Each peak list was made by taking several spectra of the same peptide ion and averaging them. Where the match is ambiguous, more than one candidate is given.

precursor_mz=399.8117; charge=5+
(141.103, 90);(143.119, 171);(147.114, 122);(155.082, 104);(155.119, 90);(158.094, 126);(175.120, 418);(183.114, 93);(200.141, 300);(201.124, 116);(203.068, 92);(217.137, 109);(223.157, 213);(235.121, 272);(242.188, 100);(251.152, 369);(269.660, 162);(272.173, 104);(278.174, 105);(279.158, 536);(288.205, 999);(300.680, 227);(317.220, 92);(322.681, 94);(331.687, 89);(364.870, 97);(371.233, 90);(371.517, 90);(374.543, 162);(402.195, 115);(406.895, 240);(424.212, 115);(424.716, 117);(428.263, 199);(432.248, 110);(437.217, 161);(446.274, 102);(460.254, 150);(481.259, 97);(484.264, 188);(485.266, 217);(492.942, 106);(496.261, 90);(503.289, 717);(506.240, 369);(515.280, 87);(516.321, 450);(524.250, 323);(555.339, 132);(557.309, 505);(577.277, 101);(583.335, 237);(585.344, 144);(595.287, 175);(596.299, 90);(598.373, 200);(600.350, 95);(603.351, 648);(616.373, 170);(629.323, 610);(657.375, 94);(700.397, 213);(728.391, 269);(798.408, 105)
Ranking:
1) KLEDQYPHLDKAPGDIR, 0.99
Matched intensity: 28%; Backbone bonds with an ion: 8 of 16; Source protein: Ribose import ATP-binding protein RbsA (rbsA, P04983)
Marked peaks: 288.205 y2, 279.158 y5^2, 557.309 y5, 175.120 y1, 235.121 b4-NH3^2, 406.895 y11^3, 484.264 y9-NH3^2, 374.543 y10^3, 460.254 y4, 158.094 y1-NH3, 242.188 b2, 371.233 b3

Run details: In terms of species, the sample is from Escherichia coli. Frag. method: HCD.